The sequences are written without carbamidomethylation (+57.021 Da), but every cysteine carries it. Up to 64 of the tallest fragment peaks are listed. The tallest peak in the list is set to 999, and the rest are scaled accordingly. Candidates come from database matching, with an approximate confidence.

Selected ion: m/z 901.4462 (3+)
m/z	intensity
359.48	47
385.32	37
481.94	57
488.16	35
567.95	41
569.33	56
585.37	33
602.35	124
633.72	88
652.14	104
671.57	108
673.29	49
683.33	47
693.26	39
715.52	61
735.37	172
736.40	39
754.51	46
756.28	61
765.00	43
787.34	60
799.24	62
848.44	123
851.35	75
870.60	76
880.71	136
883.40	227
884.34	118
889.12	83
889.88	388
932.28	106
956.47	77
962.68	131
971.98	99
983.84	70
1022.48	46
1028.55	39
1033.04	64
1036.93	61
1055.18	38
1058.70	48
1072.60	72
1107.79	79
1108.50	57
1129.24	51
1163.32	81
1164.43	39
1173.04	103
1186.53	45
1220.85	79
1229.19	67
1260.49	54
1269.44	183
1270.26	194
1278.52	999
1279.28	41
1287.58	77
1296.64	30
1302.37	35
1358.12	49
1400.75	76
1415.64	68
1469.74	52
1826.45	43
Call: QE(me)DKDDLDVTELTNEDLLDQLVK
Confidence: outside chance, 35%
Not ruled out: QEDKDDLDVTE(me)LTNEDLLDQLVK (outside chance, 10%); QED(me)KDDLDVTELTNEDLLDQLVK (outside chance, 10%); QEDKD(me)DLDVTELTNEDLLDQLVK (outside chance, 10%); none of these (outside chance, 35%)
The peaks do not settle the modification site.
Observed mass: 2701.317 Da
Peak annotations for the leading candidate:
359.48	47	n/a
385.32	37	n/a
481.94	57	n/a
488.16	35	n/a
567.95	41	n/a
569.33	56	n/a
585.37	33	y5-NH3
602.35	124	y5
633.72	88	n/a
652.14	104	b11++
671.57	108	n/a
673.29	49	n/a
683.33	47	n/a
693.26	39	n/a
715.52	61	y6
735.37	172	n/a
736.40	39	n/a
754.51	46	n/a
756.28	61	n/a
765.00	43	n/a
787.34	60	n/a
799.24	62	n/a
848.44	123	n/a
851.35	75	n/a
870.60	76	n/a
880.71	136	b15++
883.40	227	n/a
884.34	118	n/a
889.12	83	n/a
889.88	388	n/a
932.28	106	n/a
956.47	77	b8-NH3
962.68	131	n/a
971.98	99	n/a
983.84	70	n/a
1022.48	46	n/a
1028.55	39	n/a
1033.04	64	n/a
1036.93	61	y18++
1055.18	38	n/a
1058.70	48	n/a
1072.60	72	n/a
1107.79	79	n/a
1108.50	57	b19++
1129.24	51	n/a
1163.32	81	n/a
1164.43	39	n/a
1173.04	103	n/a
1186.53	45	y10
1220.85	79	n/a
1229.19	67	b21++
1260.49	54	n/a
1269.44	183	b22-H2O++ or y11-H2O
1270.26	194	n/a
1278.52	999	b22++
1279.28	41	n/a
1287.58	77	n/a
1296.64	30	n/a
1302.37	35	b11
1358.12	49	n/a
1400.75	76	y12
1415.64	68	b12
1469.74	52	n/a
1826.45	43	n/a

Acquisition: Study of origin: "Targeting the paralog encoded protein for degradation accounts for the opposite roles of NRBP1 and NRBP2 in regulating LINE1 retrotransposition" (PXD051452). Sample species: Homo sapiens. Sample conditions: strain: MCF-7; material: cells; extract: immunoprecipitate, in-gel trypsin digest. The protein sample was treated with trypsin for digestion. Fragment tolerance: 0.5 m/z.